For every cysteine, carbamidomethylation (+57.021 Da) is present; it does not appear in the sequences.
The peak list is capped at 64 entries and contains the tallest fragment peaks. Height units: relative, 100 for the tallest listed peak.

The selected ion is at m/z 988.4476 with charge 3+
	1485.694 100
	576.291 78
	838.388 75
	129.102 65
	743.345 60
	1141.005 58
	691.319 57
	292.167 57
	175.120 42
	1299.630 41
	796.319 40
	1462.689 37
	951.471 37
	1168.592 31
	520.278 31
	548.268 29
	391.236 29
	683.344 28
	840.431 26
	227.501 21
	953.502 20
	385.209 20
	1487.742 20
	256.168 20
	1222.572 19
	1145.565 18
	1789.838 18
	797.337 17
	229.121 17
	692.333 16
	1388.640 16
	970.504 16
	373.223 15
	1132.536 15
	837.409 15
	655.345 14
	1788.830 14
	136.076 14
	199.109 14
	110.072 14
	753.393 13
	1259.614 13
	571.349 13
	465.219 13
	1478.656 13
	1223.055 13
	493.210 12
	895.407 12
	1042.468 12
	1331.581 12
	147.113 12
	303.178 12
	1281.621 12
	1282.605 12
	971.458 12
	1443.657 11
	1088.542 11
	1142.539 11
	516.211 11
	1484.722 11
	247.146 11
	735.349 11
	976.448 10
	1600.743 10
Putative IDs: {"YKVEYPTMYSTDPENGHIFN[Deamidated]CIQR": "very high, 99%"}
Monoisotopic mass: 2962.3266 Da
Error: -1.9 ppm
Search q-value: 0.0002
Fragment ions: 110.072 [Imm-H], 136.076 [Imm-Y], 175.120 [y1], 199.109 [internal PT], 292.167 [b2], 303.178 [y2], 373.223 [b3-18], 391.236 [b3], 493.210 [internal YPTM], 520.278 [b4], 576.291 [y4], 655.345 [a5], 683.344 [b5], 691.319 [y5], 743.345 [y12^2], 838.388 [y6], 951.471 [y7], 976.448 [y16^2], 1088.542 [y8], 1141.005 [y19^2], 1145.565 [y9], 1259.614 [y10], 1388.640 [y11], 1478.656 [b12], 1485.694 [y12], 1600.743 [y13], 1788.830 [y15], 1789.838 [y15+i]

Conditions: The sample material stems from Bos taurus. The enzyme used for digestion was trypsin. Fragment spectra were generated by HCD and measured on Q Exactive HF.